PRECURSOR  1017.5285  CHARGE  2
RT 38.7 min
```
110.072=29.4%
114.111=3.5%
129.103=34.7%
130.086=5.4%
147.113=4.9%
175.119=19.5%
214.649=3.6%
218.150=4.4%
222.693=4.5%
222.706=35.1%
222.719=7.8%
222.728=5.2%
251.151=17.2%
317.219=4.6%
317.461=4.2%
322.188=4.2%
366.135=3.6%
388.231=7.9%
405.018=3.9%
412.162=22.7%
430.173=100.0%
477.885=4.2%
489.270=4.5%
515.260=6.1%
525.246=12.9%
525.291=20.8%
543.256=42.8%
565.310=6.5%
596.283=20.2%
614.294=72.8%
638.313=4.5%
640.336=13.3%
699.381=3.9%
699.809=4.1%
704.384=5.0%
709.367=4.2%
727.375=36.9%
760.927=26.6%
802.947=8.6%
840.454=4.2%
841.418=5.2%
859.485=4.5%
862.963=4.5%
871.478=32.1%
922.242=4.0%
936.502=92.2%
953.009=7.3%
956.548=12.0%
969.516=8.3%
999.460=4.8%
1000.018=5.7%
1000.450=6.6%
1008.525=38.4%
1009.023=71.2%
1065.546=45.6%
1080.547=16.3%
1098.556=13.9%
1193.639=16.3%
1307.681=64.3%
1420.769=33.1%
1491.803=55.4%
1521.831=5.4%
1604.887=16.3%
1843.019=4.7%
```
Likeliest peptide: EYHLAINKEPNSLHGGVR
Assignment confidence: secure, 99%
Modifications: none; Chemical formula: C89H140N28O27; Calculated mass: 2033.0443 Da; Precursor error: -0.9 ppm; Share of listed intensity explained: 79%; Neutral mass: 2033.042 Da; Order not fixed by the main ion series: P10-L13, G15-V17
Fragment annotation:
  110.072 immonium H
  175.119 y1
  251.151 int HL
  322.188 int HLA
  388.231 y4
  412.162 b3-H2O
  430.173 b3
  515.260 a4
  525.246 b4-H2O
  525.291 y5
  543.256 b4
  596.283 b5-H2O
  614.294 b5
  699.381 a6
  709.367 b6-H2O
  727.375 b6
  802.947 y15++
  841.418 b7
  862.963 y16-NH3++
  871.478 y16++
  936.502 y9
  953.009 y17++
  969.516 b8
  1008.525 prec-H2O++
  1009.023 prec-NH3++
  1065.546 y10
  1080.547 b9-H2O
  1098.556 b9
  1193.639 y11
  1307.681 y12
  1420.769 y13
  1491.803 y14
  1604.887 y15

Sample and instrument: The sample comes from Homo sapiens. The peptides result from digestion with trypsin. Fragmentation was done with HCD.